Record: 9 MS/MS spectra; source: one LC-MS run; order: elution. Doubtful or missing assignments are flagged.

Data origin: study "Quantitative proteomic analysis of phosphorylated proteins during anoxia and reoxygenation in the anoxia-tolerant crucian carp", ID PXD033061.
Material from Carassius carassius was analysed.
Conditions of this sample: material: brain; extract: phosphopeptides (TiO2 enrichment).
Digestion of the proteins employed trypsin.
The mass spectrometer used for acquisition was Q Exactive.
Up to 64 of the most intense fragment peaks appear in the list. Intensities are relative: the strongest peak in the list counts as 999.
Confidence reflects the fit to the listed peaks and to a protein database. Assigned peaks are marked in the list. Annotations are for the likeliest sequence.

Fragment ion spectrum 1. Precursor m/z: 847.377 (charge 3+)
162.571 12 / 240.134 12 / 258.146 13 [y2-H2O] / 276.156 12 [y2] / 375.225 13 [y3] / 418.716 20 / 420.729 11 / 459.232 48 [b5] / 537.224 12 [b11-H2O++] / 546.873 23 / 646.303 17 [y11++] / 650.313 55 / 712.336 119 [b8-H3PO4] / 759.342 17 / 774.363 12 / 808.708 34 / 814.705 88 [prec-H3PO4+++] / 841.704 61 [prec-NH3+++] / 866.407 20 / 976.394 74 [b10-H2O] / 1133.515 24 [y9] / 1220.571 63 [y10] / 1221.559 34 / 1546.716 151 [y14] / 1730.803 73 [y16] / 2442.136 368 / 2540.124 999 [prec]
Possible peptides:
- GSSARPSS[+79.9663]PSPSAASEQEKEDVEK [0.65]
- GSSARPS[+79.9663]SPSPSAASEQEKEDVEK [0.20]
The site of the modification is ambiguous.

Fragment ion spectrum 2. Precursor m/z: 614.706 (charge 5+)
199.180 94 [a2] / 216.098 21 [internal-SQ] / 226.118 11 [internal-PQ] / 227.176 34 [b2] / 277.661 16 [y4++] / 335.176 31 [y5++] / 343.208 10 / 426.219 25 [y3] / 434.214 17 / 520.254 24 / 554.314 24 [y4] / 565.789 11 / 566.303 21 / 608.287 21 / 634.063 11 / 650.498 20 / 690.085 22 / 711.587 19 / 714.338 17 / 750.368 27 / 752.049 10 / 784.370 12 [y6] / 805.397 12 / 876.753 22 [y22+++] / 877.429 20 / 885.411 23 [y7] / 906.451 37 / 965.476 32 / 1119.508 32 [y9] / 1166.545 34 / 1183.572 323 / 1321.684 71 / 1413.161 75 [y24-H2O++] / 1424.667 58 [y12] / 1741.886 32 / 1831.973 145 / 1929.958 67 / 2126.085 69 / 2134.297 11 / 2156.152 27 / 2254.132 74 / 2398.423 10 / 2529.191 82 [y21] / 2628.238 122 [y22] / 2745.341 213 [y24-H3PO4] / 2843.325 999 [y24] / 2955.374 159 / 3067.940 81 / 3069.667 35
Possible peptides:
- LLSQVVRPQETARS[+79.9663]PAHSFTDDKHNR [0.70]
- LLS[+79.9663]QVVRPQETARSPAHSFTDDKHNR [0.15]
- LLSQVVRPQET[+79.9663]ARSPAHSFTDDKHNR [0.05]
The site of the modification is ambiguous.

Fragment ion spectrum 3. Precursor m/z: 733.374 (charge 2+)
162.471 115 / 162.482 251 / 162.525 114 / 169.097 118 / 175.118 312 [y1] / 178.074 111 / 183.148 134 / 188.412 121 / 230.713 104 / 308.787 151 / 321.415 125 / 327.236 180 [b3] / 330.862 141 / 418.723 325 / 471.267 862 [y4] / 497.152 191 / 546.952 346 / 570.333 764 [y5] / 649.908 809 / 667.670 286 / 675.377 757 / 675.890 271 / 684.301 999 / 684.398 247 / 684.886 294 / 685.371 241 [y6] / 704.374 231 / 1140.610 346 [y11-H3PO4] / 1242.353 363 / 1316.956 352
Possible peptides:
- KVVS[+79.9663]SSIDVPQAR [0.45]
- KVVSS[+79.9663]SIDVPQAR [0.30]
- KVVSSS[+79.9663]IDVPQAR [0.25]
The site of the modification is ambiguous.

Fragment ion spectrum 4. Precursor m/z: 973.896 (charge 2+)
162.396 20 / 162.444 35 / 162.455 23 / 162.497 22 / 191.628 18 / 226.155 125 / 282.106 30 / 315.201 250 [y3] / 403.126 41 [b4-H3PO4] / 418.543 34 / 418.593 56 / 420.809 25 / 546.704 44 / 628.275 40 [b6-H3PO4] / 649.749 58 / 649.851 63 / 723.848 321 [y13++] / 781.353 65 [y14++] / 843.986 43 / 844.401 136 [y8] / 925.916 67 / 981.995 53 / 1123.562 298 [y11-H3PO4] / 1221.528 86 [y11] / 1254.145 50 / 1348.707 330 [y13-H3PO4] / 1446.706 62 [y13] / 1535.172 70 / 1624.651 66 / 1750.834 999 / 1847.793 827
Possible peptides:
- S[+79.9663]MSDPKPLS[+79.9663]PTSEDPAK [0.80]
- SMS[+79.9663]DPKPLS[+79.9663]PTSEDPAK [0.05]
The site of the modification is ambiguous.

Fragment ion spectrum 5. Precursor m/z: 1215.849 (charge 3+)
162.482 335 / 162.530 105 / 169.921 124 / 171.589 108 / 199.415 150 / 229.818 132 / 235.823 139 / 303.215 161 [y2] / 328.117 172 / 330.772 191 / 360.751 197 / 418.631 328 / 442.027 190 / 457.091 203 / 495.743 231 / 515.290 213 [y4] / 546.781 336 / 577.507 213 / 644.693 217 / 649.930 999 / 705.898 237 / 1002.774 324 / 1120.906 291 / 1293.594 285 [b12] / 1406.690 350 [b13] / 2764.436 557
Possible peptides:
- M[+15.9949]LPHAPGVQM[+15.9949]QAIPEDAVQEDS[+79.9663]GDEEEDPDKR [0.60]

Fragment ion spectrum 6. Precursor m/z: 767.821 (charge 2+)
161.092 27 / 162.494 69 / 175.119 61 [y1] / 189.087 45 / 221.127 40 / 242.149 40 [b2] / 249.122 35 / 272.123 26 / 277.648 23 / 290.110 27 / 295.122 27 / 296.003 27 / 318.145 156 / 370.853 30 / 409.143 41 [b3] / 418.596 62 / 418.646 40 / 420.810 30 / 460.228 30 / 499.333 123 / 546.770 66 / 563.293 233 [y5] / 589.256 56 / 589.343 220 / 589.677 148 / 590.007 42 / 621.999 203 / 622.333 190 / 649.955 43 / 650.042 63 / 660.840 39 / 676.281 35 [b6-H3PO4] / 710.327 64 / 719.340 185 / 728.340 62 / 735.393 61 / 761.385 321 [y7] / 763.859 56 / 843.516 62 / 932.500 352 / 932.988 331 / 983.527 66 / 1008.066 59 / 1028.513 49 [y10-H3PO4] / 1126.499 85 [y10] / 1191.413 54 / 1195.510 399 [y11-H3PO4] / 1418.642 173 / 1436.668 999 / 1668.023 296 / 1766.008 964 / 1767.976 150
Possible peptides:
- IQS[+79.9663]PTS[+79.9663]PTPGSFR [0.80]
- IQS[+79.9663]PT[+79.9663]SPTPGSFR [0.10]
The site of the modification is ambiguous.

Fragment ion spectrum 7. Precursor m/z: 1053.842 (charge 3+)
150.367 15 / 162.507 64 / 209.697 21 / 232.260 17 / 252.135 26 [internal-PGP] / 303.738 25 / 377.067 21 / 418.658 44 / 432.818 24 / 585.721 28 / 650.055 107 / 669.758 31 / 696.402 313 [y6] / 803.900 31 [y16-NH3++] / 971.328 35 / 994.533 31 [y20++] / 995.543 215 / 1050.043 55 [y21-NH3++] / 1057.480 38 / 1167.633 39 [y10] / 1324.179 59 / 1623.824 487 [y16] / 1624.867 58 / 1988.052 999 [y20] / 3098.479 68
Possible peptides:
- SASTS[+79.9663]PSQAFQPGPIPSSGAGSQKQPPQLNK [0.35]
- SAS[+79.9663]TSPSQAFQPGPIPSSGAGSQKQPPQLNK [0.05]
- SASTSPS[+79.9663]QAFQPGPIPSSGAGSQKQPPQLNK [0.05]
- S[+79.9663]ASTSPSQAFQPGPIPSSGAGSQKQPPQLNK [0.05]
The site of the modification is ambiguous.

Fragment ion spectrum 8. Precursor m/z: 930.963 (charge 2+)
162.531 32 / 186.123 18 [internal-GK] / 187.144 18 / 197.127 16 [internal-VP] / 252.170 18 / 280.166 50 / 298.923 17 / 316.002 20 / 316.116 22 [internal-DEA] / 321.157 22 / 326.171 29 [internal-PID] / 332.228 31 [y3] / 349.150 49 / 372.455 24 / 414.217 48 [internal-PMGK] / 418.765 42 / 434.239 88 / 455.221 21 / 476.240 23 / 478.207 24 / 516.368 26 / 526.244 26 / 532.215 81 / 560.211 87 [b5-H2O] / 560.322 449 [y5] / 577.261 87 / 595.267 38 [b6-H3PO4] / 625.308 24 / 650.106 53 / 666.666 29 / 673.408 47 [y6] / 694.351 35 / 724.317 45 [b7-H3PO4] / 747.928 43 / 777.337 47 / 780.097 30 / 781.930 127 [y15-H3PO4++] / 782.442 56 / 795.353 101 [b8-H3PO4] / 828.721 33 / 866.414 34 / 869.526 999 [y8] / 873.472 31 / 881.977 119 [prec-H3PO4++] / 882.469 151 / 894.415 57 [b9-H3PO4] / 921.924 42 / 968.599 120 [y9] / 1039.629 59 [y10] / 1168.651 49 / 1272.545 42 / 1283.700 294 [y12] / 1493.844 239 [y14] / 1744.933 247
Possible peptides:
- EAS[+79.9663]PIDEAVPVLPMGKK [0.99]

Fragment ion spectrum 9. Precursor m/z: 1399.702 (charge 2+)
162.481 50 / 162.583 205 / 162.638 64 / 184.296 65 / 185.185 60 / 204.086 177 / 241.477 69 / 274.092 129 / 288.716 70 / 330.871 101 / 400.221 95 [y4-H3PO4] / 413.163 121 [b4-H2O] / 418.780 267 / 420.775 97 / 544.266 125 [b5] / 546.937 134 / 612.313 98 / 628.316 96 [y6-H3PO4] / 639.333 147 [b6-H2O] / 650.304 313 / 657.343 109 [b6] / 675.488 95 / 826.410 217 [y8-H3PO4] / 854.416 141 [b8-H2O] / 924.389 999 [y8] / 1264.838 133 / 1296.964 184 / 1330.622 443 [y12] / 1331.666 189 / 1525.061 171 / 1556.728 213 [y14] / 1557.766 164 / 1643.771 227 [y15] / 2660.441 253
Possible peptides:
- ETEALLQSIGISPEPPLVPTPMS[+79.9663]PSK [0.65]
- ETEALLQSIGISPEPPLVPTPMSPS[+79.9663]K [0.20]
The site of the modification is ambiguous.